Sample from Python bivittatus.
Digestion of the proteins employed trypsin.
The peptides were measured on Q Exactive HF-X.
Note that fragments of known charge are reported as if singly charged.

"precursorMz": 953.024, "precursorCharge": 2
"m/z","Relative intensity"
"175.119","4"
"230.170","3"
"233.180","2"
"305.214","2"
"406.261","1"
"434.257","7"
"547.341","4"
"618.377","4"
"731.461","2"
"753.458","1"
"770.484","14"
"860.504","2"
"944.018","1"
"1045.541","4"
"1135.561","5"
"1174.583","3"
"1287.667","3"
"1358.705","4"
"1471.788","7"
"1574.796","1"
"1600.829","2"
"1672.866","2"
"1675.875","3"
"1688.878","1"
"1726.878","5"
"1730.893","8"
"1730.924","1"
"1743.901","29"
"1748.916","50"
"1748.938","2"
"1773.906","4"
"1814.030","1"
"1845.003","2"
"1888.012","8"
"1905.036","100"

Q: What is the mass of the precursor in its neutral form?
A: A neutral mass of 1904.033 Da follows from (m/z − 1.00728) × 2.

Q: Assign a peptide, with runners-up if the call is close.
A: (tmtpro)-ELALEC(cam)DYK(tmtpro)R, 0.99

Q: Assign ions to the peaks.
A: 1905.036 (p) | 770.484 (y3) | 1471.788 (y9) | 434.257 (b1) | 1135.561 (b7) | 1358.705 (y8) | 618.377 (b3) | 1045.541 (y5) | 175.119 (y1) | 547.341 (b2) | 1287.667 (y7) | 1174.583 (y6) | 860.504 (b5) | 731.461 (b4) | 305.214 (whole tag) | 944.018 (p-18^2) | 1730.924 (b9) | 753.458 (y3-17) | 406.261 (a1)

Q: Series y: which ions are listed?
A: y1, y3, y5, y6, y7, y8 and y9.

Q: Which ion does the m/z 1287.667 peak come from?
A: m/z 1287.667: y7, the last 7 residues (LECDYKR), charge 1+.

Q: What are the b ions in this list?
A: b1, b2, b3, b4, b5, b7 and b9.